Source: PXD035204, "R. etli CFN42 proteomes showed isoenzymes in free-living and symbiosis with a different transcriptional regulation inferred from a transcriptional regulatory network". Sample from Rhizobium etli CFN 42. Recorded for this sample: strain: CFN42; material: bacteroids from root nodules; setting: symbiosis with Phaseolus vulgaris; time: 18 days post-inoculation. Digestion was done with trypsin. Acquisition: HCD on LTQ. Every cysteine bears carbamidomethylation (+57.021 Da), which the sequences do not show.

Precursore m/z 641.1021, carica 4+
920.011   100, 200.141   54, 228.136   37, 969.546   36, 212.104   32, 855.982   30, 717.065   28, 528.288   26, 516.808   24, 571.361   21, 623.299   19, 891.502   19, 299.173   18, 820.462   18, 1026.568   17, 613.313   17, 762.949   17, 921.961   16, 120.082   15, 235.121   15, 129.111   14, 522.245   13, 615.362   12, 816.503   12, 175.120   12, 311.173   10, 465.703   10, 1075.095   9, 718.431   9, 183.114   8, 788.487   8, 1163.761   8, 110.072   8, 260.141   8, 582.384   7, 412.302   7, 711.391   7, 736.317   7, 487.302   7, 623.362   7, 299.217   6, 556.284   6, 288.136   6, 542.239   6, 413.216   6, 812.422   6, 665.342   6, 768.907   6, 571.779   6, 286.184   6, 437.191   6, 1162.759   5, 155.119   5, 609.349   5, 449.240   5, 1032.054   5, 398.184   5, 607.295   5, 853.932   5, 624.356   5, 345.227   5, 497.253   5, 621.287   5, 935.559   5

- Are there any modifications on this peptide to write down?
  No modification to report.

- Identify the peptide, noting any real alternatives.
  NLANPNVGAADFVRPGHIFPLVSR (confident)

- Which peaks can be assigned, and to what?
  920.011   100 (y17^2), 200.141   54 (a2), 228.136   37 (b2), 969.546   36 (y18^2), 212.104   32 (int NP), 855.982   30 (y15^2), 717.065   28 (y20^3), 528.288   26 (?), 516.808   24 (?), 571.361   21 (y5), 623.299   19 (?), 891.502   19 (y16^2), 299.173   18 (b3), 820.462   18 (y14^2), 1026.568   17 (y19^2), 613.313   17 (?), 762.949   17 (y13^2), 921.961   16 (?), 120.082   15 (imm F), 235.121   15 (?), 129.111   14 (?), 522.245   13 (?), 615.362   12 (?), 816.503   12 (?), 175.120   12 (y1), 311.173   10 (int PNV), 465.703   10 (?), 1075.095   9 (y20^2), 718.431   9 (y6), 183.114   8 (?), 788.487   8 (?), 1163.761   8 (?), 110.072   8 (imm H), 260.141   8 (?), 582.384   7 (?), 412.302   7 (?), 711.391   7 (?), 736.317   7 (?), 487.302   7 (?), 623.362   7 (?), 299.217   6 (?), 556.284   6 (?), 288.136   6 (?), 542.239   6 (?), 413.216   6 (b4), 812.422   6 (?), 665.342   6 (?), 768.907   6 (b15^2), 571.779   6 (?), 286.184   6 (y5^2), 437.191   6 (?), 1162.759   5 (?), 155.119   5 (?), 609.349   5 (?), 449.240   5 (?), 1032.054   5 (?), 398.184   5 (?), 607.295   5 (?), 853.932   5 (?), 624.356   5 (?), 345.227   5 (?), 497.253   5 (?), 621.287   5 (?), 935.559   5 (?)